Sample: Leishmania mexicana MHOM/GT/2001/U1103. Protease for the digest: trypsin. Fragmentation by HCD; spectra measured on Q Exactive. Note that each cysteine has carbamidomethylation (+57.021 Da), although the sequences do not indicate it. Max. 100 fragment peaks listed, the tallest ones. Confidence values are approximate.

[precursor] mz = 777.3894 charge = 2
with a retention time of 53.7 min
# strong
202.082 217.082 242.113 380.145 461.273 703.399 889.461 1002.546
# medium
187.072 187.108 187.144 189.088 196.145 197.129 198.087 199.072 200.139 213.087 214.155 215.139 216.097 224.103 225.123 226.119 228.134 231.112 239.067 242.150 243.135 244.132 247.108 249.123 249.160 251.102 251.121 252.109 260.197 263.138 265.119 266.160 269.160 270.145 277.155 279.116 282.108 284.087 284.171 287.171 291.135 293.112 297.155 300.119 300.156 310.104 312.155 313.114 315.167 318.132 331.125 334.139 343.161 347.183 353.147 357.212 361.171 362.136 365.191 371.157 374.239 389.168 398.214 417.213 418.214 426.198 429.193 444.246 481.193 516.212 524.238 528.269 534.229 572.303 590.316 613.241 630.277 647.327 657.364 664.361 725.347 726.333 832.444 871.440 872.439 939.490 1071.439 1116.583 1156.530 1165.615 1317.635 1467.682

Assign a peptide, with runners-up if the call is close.
ATSEYIGELESNLK (confidence 99%)

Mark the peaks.
260.20 = y2; 374.24 = y3; 461.27 = y4; 590.32 = y5; 703.40 = y6; 832.44 = y7; 889.46 = y8; 1002.55 = y9; 1165.62 = y10; 389.17 = b4; 357.21 = y3-NH3; 444.25 = y4-NH3; 572.30 = y5-H2O; 872.44 = y8-NH3; 242.11 = b3-H2O; 371.16 = b4-H2O; 361.17 = a4; 297.16 = int. SNL-H2O; 300.12 = int. TSE-H2O; 300.16 = int. IGE; 313.11 = int. ESN-H2O; 315.17 = int. SNL; 318.13 = int. TSE; 331.13 = int. ESN; 362.14 = int. SEY-H2O; 380.15 = int. SEY; 481.19 = int. TSEY

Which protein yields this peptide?
Phosphoinositide-binding protein (LMXM_34_2420, E9B6C2), residues 210 to 223.